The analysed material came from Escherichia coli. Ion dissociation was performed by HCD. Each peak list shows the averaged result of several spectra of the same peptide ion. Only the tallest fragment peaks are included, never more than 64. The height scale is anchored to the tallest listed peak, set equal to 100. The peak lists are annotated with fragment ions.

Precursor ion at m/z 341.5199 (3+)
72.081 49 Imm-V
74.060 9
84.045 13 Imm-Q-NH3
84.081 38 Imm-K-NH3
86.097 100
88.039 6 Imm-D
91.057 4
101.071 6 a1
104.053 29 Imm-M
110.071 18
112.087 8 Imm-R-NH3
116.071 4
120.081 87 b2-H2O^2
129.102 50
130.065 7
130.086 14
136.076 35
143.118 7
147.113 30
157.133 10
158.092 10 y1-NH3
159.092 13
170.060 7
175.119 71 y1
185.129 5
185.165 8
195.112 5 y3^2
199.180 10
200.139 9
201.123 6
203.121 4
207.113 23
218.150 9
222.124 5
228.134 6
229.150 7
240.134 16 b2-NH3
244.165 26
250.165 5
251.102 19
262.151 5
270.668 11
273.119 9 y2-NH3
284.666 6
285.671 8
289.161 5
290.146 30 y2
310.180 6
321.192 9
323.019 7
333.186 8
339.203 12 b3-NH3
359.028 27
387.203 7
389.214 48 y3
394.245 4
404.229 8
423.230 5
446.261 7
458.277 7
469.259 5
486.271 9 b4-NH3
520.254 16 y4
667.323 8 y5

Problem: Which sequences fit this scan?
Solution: QKVFMVDR (high)

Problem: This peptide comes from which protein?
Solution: NAD-dependent malic enzyme (maeA, P26616), residues 330 to 337.

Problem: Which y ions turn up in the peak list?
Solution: y1, y2, y3, y4 and y5.

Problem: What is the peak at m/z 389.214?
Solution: The ion y3 accounts for m/z 389.214: the last 3 residues (VDR), charge 1+.